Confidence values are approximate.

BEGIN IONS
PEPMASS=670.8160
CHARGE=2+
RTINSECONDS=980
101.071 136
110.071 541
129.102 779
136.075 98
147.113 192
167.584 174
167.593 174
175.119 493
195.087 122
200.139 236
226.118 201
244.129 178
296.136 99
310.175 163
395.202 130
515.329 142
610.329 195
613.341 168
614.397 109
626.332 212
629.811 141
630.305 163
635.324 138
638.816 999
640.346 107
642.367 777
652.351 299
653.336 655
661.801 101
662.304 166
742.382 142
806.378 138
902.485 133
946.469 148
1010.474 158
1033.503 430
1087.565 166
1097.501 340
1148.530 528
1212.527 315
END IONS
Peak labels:
  175.119 y1
  806.378 y6
  1010.474 y8
  1097.501 y9
  1212.527 y10
  244.129 b2
  742.382 y6-CH4SO
  946.469 y8-CH4SO
  1033.503 y9-CH4SO
  1148.530 y10-CH4SO
  226.118 b2-H2O
  638.816 precursor-CH4SO 2+
  661.801 precursor-H2O 2+
  662.304 precursor-NH3 2+
  101.071 imm Q
Best match: KDSGFQM[+15.9949]N[+0.9840]QLR
Match confidence: uncertain
Close rivals: KDSGFQ[+0.9840]M[+15.9949]NQLR - outside chance; KDSGFQM[+15.9949]NQ[+0.9840]LR - outside chance
The fragments leave the site open.

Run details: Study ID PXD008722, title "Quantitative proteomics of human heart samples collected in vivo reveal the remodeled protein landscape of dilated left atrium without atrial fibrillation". The sample is from Homo sapiens. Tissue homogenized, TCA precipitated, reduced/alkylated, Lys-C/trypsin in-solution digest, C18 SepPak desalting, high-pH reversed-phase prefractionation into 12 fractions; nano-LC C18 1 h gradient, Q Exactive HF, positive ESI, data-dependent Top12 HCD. Experimental condition: material: right atrium biopsy; clinical group: mitral valve regurgitation; fraction: 2. The digestion used trypsin. Fragmentation used: HCD.